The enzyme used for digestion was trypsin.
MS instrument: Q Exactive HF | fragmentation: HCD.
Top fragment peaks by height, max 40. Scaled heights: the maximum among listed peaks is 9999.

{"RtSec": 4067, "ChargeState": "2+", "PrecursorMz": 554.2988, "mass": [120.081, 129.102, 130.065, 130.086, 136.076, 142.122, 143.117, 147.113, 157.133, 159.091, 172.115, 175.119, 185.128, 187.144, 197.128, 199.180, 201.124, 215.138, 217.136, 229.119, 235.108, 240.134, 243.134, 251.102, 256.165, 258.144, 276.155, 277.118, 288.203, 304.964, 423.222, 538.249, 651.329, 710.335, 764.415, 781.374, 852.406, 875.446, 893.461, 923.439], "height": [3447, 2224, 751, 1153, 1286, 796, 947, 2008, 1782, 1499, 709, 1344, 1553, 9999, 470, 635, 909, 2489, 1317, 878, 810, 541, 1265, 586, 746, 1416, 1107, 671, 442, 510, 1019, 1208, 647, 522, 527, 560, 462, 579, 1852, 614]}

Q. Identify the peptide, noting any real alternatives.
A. TIELIDFEK (0.99)

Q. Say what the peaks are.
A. 147.113 -> y1; 276.155 -> y2; 423.222 -> y3; 538.249 -> y4; 651.329 -> y5; 764.415 -> y6; 893.461 -> y7; 215.138 -> b2; 129.102 -> y1-H2O; 130.086 -> y1-NH3; 258.144 -> y2-H2O; 875.446 -> y7-H2O; 197.128 -> b2-H2O; 187.144 -> a2; 201.124 -> int. ID-CO; 229.119 -> int. ID; 243.134 -> int. IE; 277.118 -> int. FE; 120.081 -> immonium F

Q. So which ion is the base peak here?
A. The peak at m/z 187.144 is a2: the first 2 residues (TI), charge 1+, minus CO.